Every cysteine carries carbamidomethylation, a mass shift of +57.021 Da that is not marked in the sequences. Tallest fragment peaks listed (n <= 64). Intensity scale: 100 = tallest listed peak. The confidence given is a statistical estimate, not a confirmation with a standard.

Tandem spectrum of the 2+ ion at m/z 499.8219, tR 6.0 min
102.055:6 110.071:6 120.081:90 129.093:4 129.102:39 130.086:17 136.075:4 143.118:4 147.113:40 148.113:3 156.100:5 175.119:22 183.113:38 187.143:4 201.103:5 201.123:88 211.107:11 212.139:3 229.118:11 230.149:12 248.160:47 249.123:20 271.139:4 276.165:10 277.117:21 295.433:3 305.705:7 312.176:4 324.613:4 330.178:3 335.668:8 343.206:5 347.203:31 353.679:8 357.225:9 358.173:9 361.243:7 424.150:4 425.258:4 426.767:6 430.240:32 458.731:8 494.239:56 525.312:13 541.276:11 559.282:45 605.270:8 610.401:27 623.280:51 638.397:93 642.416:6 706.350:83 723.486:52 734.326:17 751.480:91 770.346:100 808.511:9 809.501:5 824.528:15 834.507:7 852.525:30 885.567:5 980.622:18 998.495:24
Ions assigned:
* 129.102 = y1-H2O
* 130.086 = y1-NH3
* 147.113 = y1
* 183.113 = b2-H2O
* 201.123 = b2
* 230.149 = y2-H2O
* 248.160 = y2
* 357.225 = b3
* 361.243 = y3
* 426.767 = b8(2+)
* 525.312 = b5
* 610.401 = a6
* 638.397 = b6
* 642.416 = y6
* 723.486 = a7
* 751.480 = b7
* 824.528 = a8
* 852.525 = b8
Putative peptide: LSRPAIITK, 99%
Calculated mass: 997.6284 Da
Matched intensity: 44%
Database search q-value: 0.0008
Measured neutral mass: 997.629 Da

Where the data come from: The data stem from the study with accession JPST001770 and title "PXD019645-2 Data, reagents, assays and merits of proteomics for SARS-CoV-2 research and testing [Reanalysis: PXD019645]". Proteins were cut into peptides with trypsin. Data acquired on Orbitrap Fusion Lumos.